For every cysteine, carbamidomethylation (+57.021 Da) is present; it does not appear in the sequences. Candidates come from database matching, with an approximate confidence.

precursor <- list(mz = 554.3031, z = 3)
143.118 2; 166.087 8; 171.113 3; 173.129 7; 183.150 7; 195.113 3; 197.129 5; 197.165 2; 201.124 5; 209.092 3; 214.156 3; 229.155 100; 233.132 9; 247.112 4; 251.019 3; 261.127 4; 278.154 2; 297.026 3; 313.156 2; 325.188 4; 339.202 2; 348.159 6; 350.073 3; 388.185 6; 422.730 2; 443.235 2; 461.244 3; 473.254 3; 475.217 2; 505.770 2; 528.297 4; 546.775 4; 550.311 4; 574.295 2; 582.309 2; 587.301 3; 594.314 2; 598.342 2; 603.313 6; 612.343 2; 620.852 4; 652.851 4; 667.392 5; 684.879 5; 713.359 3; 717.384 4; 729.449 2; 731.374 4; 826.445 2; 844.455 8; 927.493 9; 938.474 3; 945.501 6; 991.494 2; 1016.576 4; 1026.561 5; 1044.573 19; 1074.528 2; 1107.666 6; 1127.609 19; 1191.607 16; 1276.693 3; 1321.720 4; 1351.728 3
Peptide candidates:
1) KSGDSKQITVM[+15.9949]LQPL 99%
Modifications: oxidation on M11
Formula: C71H125N19O24S
Calculated monoisotopic mass: 1659.8866 Da
Precursor mass error: +0.5 ppm
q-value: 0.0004
Taxon: Caenorhabditis elegans
Observed mass: 1659.887 Da
Explained peaks: 173.129: TV-CO internal | 201.124: TV internal | 229.155: y2 | 233.132: M[+15.9949]L-CO internal | 247.112: VM[+15.9949] internal | 261.127: M[+15.9949]L internal | 339.202: y3-H2O | 348.159: TVM[+15.9949] internal | 388.185: b4 | 422.730: b8++ | 461.244: ITVM[+15.9949] internal | 473.254: b9++ | 475.217: b5 | 587.301: b11-H2O++ | 603.313: b6 | 652.851: b12++ | 713.359: b7-H2O | 731.374: b7 | 826.445: b8-H2O | 844.455: b8 | 927.493: b9-H2O | 945.501: b9 | 1016.576: a10 | 1026.561: b10-H2O | 1044.573: b10 | 1127.609: b11-CH4SO | 1191.607: b11

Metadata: The biological source of the sample is Caenorhabditis elegans. Experimental condition: strain: syp-4::ha(ie29); gfp::cosa-1(meIs8); genotype: HA-tagged SYP-4, GFP-tagged COSA-1; material: meiotic nuclei from germline; time: young adult (48 hours after L1); medium: peptone-enriched nematode growth medium with E. coli OP50; treatment: bait: anti-HA antibody (SYP-4::HA); extract: anti-HA immunoprecipitation, in-gel digestion. Digested with chymotrypsin.